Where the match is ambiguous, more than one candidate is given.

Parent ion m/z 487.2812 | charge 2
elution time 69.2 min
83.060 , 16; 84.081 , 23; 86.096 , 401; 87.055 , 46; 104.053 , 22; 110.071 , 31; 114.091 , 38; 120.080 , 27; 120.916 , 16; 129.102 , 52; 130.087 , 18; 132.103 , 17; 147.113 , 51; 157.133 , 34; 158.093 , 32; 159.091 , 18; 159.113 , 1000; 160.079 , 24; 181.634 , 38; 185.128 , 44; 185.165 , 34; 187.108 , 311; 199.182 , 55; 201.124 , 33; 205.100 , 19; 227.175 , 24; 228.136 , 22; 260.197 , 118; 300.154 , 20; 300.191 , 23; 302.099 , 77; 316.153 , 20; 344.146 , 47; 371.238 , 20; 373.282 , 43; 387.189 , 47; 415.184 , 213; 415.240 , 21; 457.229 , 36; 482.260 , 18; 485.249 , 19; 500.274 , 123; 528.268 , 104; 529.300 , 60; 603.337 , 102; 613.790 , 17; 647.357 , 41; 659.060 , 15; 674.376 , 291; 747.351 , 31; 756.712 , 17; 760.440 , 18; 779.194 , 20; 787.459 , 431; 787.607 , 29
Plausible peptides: {"SVLADDILK": 0.99}
Modified residues: none
Matched intensity: 76%
Backbone bonds with an ion: 6 of 8
Observed mass: 972.548 Da
Cleavage: one end was not made by the enzyme
Residues whose order the peaks leave open: S1-V2
Matched peaks:
- 84.081: imm(K-NH3)
- 86.096: imm(L/I)
- 129.102: y(1)-H2O
- 130.087: y(1)-NH3
- 147.113: y(1)
- 157.133: int LA-CO
- 159.113: a(2)
- 185.128: int LA
- 187.108: b(2)
- 199.182: int IL-CO
- 227.175: int IL
- 260.197: y(2)
- 300.154: int LAD
- 300.191: b(3)
- 302.099: int ADD
- 344.146: int DDI
- 373.282: y(3)
- 415.184: int LADD
- 457.229: int DDIL
- 603.337: y(5)
- 674.376: y(6)
- 787.459: y(7)

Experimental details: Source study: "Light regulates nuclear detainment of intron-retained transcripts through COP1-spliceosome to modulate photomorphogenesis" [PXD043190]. The sample originates from Arabidopsis thaliana. Conditions of this sample: genotype: DCS2 overexpression (YFP tag); treatment: immunoprecipitation bait DCS2 (YFP tag). The proteins underwent trypsin digestion. Fragment spectra were generated by HCD and measured on Orbitrap Fusion.